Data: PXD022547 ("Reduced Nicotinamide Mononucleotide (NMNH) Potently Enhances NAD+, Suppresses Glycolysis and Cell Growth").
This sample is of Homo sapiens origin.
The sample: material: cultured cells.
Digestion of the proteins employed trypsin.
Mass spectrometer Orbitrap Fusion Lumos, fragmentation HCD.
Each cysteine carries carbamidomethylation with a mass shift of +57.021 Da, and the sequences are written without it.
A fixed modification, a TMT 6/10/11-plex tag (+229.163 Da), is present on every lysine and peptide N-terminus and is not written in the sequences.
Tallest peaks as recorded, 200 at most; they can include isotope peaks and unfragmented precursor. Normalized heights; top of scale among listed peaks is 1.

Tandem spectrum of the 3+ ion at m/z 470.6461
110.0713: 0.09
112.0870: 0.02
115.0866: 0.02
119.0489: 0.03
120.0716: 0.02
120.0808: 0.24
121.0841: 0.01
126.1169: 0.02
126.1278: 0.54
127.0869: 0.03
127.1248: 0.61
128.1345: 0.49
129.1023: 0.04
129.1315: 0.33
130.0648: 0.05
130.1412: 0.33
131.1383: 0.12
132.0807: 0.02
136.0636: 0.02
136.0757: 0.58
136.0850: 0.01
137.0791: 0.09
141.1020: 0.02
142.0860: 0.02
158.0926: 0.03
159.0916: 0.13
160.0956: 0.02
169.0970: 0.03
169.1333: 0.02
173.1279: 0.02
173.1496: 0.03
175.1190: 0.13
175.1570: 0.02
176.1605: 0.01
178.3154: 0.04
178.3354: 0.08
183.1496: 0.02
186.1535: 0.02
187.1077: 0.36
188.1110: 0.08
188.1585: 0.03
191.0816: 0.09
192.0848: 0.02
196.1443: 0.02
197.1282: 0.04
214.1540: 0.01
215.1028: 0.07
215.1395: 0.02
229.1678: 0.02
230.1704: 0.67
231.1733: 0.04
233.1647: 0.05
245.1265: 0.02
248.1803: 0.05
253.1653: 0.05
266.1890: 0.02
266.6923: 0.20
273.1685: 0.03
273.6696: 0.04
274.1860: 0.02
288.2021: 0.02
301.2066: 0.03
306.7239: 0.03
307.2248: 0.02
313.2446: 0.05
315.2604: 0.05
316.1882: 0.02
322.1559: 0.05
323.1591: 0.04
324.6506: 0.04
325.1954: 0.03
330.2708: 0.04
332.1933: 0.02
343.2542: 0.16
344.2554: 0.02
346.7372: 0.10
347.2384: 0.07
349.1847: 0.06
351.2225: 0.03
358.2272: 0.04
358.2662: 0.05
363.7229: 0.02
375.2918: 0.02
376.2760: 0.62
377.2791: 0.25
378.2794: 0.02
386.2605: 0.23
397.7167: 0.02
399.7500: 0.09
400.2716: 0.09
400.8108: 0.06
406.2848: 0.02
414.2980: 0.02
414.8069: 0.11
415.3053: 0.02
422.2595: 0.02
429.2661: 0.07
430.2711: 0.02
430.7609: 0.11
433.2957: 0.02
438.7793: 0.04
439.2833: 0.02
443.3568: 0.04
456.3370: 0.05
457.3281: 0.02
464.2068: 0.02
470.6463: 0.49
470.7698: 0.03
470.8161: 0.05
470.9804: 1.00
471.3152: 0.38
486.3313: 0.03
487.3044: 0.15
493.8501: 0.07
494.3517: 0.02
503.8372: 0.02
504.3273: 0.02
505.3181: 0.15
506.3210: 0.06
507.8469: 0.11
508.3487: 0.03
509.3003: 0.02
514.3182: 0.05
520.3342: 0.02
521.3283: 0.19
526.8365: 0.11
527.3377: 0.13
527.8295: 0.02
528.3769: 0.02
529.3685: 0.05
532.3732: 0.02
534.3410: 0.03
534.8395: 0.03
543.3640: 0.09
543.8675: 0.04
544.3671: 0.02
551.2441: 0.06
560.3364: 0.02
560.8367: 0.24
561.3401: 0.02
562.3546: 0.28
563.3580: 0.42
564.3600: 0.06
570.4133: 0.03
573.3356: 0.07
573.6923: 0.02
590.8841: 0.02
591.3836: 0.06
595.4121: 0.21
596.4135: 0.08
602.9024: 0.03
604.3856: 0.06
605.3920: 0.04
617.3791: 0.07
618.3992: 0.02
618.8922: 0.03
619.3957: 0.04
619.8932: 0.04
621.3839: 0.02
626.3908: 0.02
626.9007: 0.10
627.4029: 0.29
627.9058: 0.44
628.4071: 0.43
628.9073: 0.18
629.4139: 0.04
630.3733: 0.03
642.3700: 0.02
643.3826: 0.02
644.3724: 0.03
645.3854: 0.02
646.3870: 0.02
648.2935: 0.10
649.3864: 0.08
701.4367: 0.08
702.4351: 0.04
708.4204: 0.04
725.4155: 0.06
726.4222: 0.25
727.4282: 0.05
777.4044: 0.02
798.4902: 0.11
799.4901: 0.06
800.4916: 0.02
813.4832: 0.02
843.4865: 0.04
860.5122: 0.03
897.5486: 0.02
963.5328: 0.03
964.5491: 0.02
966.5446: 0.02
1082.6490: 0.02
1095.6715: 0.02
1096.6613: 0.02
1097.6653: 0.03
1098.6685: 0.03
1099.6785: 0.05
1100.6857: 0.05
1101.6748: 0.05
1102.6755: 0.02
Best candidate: ILRPPVEK (0.99)
Mods: only the fixed ones
Chemical formula: C60[13C]8H118N14[15N]2O15
Calculated monoisotopic mass: 1408.9172 Da
Precursor error: -0.5 ppm
Matched intensity: 36%
Backbone bonds with an ion: 7 of 7
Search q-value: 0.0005
From protein: Terminal uridylyltransferase 7 (TUT7, Q5VYS8)
Species: Homo sapiens
Precursor neutral mass: 1408.916 Da
Peak labels: 112.09 imm. R-NH3, 126.12 reporter ion, 126.13 reporter ion, 127.12 reporter ion, 128.13 reporter ion, 129.13 reporter ion, 130.14 reporter ion, 131.14 reporter ion, 230.17 whole tag, 231.17 whole tag 13C, 253.17 y2++, 306.72 b3++, 307.22 b3++ 13C, 315.26 a1, 343.25 b1, 344.26 b1 13C, 346.74 b4-NH3++, 347.24 b4-NH3++ 13C, 351.22 y4++, 358.27 y1-H2O, 376.28 y1, 377.28 y1 13C, 378.28 y1 13C2, 399.75 y5++, 456.34 b2, 470.65 prec+++, 487.30 y2-H2O, 505.32 y2, 506.32 y2 13C, 534.34 y7++, 534.84 y7++ 13C, 595.41 b3-NH3, 596.41 b3-NH3 13C, 604.39 y3, 605.39 y3 13C, 701.44 y4, 702.44 y4 13C, 798.49 y5, 799.49 y5 13C, 800.49 y5 13C2